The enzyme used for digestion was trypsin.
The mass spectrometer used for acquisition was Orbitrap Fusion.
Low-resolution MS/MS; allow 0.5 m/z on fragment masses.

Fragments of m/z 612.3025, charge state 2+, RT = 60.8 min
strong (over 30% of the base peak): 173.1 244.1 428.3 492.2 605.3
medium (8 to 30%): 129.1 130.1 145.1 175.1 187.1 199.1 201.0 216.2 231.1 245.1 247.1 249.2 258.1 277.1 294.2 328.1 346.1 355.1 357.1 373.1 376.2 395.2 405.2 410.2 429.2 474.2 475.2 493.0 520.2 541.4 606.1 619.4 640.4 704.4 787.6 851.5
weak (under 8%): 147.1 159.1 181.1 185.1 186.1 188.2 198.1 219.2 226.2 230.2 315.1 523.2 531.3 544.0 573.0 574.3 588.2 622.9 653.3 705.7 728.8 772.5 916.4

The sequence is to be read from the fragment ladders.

The precursor sits at m/z 612.3025 with charge 2+, so the neutral mass is 1222.590 Da.

y-ion ladder, read starting at the C-terminus, from H2O plus a proton (19.018):
y1 147.1: +128.1 = K/Q
y2 294.2: +147.1 = tentatively F, or M(+15.99)
y3 395.2: +101.0 = T
y4 492.2: +97.0 = P
y5 605.3: +113.1 = L/I
y6 704.4: +99.1 = V
y7 851.5: +147.1 = F
Taking the last y ion from MH+ leaves 372.1 = tentatively W + W

b ions in order from the N-terminus, measured from a proton (1.007):
b2 173.1: +172.1 = a gap that could be A + T, or D + G
b3 244.1: +71.0 = A
b4 373.1: +129.0 = E
b5 520.2: +147.1 = F
b6 619.4: +99.2 = V

From these steps alone: [172.1 Da]AEFVLPT[147.1 Da](K/Q). Each L may be isoleucine.

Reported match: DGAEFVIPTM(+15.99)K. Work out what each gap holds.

172.1 Da is DG, whose residues add up to 172.048.
147.1 Da is M(+15.99), whose residues add up to 147.035.
Its calculated mass is 1222.590 Da, and the precursor gives 1222.590.

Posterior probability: 0.99
Interpreted peaks: 492.2 (y4) | 173.1 (b2) | 244.1 (b3) | 605.3 (y5) | 474.2 (y4-H2O) | 294.2 (y2) | 129.1 (y1-H2O) | 373.1 (b4) | 520.2 (b5) | 704.4 (y6) | 216.2 (a3) | 355.1 (b4-H2O) | 851.5 (y7) | 395.2 (y3) | 619.4 (b6) | 277.1 (y2-NH3) | 145.1 (a2) | 606.1 (y5 M+1) | 147.1 (y1) | 226.2 (b3-H2O)